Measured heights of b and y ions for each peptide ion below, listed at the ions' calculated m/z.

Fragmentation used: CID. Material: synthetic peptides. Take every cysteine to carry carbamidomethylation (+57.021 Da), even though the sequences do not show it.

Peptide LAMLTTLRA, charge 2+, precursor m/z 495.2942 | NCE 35
185.128	13	b2+
246.156	6	y2+
316.169	20	b3+
359.240	15	y3+
403.234	29	y7++
429.253	30	b4+
438.752	8	y8++
450.770	100	b8++
460.288	33	y4+
530.301	11	b5+
561.336	74	y5+
631.348	6	b6+
674.420	39	y6+
744.432	5	b7+
805.460	46	y7+
876.497	5	y8+

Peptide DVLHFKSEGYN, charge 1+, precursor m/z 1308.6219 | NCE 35
465.246	11	b4+
612.314	32	b5+
697.315	11	y6+
740.409	19	b6+
827.441	10	b7+
844.384	16	y7+
956.484	30	b8+
981.442	15	y8+
1013.505	14	b9+
1094.526	8	y9+
1176.568	100	b10+
1193.595	16	y10+

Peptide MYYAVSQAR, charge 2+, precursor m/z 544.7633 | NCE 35
175.119	4	y1+
246.156	7	y2+
295.111	36	b2+
316.180	1	y6++
374.215	15	y3+
397.711	14	y7++
458.174	30	b3+
461.247	97	y4+
479.243	5	y8++
529.212	36	b4+
560.315	49	y5+
628.280	60	b5+
631.352	45	y6+
715.312	10	b6+
794.416	100	y7+
843.371	6	b7+
914.408	9	b8+
957.479	9	y8+

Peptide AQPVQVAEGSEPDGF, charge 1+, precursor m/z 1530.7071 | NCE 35
435.187	6	y4+
524.283	4	b5+
623.351	23	b6+
694.388	13	b7+
708.284	8	y7+
823.431	47	b8+
837.326	34	y8+
880.452	74	b9+
908.363	34	y9+
967.484	28	b10+
1007.432	13	y10+
1096.527	100	b11+
1135.490	17	y11+
1308.607	9	b13+
1331.611	38	y13+
1365.628	6	b14+

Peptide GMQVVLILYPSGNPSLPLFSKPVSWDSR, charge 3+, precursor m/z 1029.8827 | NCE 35
416.196	1	b4+
515.265	2	b5+
628.349	6	b6+
650.289	1	y5+
709.875	7	y12++
741.433	13	b7+
809.933	2	y14++
846.410	8	y7+
854.517	25	b8+
858.459	6	y15++
915.481	2	y16++
943.992	4	y17++
974.505	4	y8+
987.508	5	y18++
1017.580	25	b9+
1036.034	3	y19++
1061.537	4	y9+
1114.633	1	b10+
1117.566	100	y20++
1174.108	41	y21++
1208.606	3	y10+
1230.650	19	y22++
1287.192	14	y23++
1321.690	1	y11+
1336.726	4	y24++
1372.729	2	b13+
1418.743	10	y12+

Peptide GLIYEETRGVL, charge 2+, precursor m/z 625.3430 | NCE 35
284.197	2	b3+
444.293	2	y4+
481.751	2	b8++
483.748	2	y8++
510.261	14	b9++
540.290	3	y9++
559.796	100	b10++
576.303	2	b5+
596.832	12	y10++
674.383	2	y6+
803.426	3	y7+
962.494	8	b8+
966.489	4	y8+
1019.516	15	b9+
1118.584	5	b10+

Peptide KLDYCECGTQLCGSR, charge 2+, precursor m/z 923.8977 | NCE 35
319.172	11	y3+
357.213	18	b3+
479.203	32	y4+
513.705	1	b8++
520.277	8	b4+
592.287	37	y5+
628.258	1	b10++
664.263	3	y11++
680.307	9	b5+
684.800	1	b11++
720.346	29	y6+
745.795	3	y12++
793.326	2	b13++
803.308	3	y13++
809.350	22	b6+
821.393	20	y7+
836.842	2	b14++
859.850	13	y14++
878.415	100	y8+
969.380	13	b7+
1026.402	6	b8+
1038.446	100	y9+
1127.450	13	b9+
1167.488	64	y10+
1255.508	14	b10+
1327.519	68	y11+
1368.592	20	b11+
1490.582	79	y12+
1528.623	10	b12+
1585.644	2	b13+
1605.609	48	y13+
1672.676	5	b14+
1718.693	15	y14+